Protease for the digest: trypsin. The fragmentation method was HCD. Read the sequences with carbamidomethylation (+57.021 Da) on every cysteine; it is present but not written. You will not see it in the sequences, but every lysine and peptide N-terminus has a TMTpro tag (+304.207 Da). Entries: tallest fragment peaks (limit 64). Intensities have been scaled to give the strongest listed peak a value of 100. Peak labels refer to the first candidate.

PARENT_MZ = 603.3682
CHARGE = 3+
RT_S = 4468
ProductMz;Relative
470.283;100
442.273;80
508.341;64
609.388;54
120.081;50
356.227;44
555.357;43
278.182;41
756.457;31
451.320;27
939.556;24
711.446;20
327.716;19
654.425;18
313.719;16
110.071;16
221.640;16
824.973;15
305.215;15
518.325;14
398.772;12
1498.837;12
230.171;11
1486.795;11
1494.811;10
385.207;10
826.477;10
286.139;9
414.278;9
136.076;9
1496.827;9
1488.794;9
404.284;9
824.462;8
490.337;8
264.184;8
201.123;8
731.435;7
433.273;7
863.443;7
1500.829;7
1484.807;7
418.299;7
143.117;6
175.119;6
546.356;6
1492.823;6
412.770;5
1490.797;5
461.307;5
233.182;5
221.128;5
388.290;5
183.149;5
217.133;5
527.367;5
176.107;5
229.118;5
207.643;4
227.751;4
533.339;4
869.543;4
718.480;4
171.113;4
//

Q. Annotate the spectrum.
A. b6^2 at 470.283 | b1 at 442.273 | y2 at 508.341 | y3 at 609.388 | immonium F at 120.081 | b4^2 at 356.227 | b2 at 555.357 | b2^2 at 278.182 | y4 at 756.457 | y1 at 451.320 | b6 at 939.556 | b4 at 711.446 | b3^2 at 327.716 | b3 at 654.425 | immonium H at 110.071 | b1^2 at 221.640 | cleaved tag at 305.215 | int. VGID at 385.207 | int. GID at 286.139 | a1 at 414.278 | int. ID-28 at 201.123 | int. GI-28 at 143.117 | b5^2 at 412.770 | a2 at 527.367 | int. ID at 229.118 | y5 at 869.543 | int. GI at 171.113

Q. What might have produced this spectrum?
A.
* HLVGIDIFTGK - very high, 99%